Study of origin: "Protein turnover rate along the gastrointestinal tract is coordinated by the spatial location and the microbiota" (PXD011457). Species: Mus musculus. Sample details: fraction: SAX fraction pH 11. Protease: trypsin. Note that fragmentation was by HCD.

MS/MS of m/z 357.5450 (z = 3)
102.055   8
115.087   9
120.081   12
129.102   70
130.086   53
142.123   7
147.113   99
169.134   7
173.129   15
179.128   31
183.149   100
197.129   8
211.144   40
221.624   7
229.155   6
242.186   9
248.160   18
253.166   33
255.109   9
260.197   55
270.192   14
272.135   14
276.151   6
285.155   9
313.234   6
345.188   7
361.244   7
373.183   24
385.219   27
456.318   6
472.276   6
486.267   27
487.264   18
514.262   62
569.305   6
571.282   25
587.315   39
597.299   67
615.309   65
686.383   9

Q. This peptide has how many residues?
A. Peptide length = 9 residues.

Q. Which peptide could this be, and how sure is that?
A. LRDETVPLK, probability 99%

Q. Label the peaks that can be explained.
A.
y1: 147.113
y2: 260.197
y3++: 179.128
y4: 456.318
b2: 270.192
b3: 385.219
b4: 514.262
b5: 615.309
y1-H2O: 129.102
y1-NH3: 130.086
y2-H2O: 242.186
b2-NH3: 253.166
b5-H2O: 597.299
a4: 486.267
a5: 587.315
internal-VP-CO: 169.134
internal-PL-CO: 183.149
internal-VP: 197.129
internal-PL: 211.144
internal-RD: 272.135
E immonium: 102.055

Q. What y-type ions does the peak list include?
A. y1, y2, y3 and y4.

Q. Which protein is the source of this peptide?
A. E3 ubiquitin-protein ligase RNF213 (Rnf213, E9Q555), residues 1975 to 1983.